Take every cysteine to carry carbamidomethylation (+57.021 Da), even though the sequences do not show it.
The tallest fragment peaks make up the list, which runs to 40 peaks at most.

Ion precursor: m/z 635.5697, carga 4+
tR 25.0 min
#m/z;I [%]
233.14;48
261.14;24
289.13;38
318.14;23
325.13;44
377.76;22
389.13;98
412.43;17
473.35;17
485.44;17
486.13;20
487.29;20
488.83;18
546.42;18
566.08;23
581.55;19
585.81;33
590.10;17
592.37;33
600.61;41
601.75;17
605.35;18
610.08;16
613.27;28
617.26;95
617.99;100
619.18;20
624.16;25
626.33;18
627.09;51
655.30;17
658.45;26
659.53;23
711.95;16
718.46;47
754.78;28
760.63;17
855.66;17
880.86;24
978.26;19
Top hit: M(ox)IQPADTTVIHLSTVHHTHDNR, probability 0.90
PTMs: oxidation on M1; Chemical formula: C107H171N35O35S; Monoisotopic mass: 2538.2398 Da; Taxon: Cutibacterium granulosum; Observed mass: 2538.250 Da; Order not fixed by the main ion series: M1-I2, A5-I10, H11-H16, H17-D20, N21-R22
Peak identities:
389.13	b(3)
233.14	a(2)
289.13	y(2)
624.16	y(5)-H2O
880.86	b(16)++
261.14	b(2)
486.13	b(4)
655.30	b(6)-NH3
760.63	y(20)+++
485.44	y(12)+++

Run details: The sample originates from Cutibacterium granulosum DSM 20700. Digestion: trypsin. For these measurements the instrument was Orbitrap Fusion Lumos and fragmentation was done by CID. The fragment scans are low resolution (about ±0.5 m/z).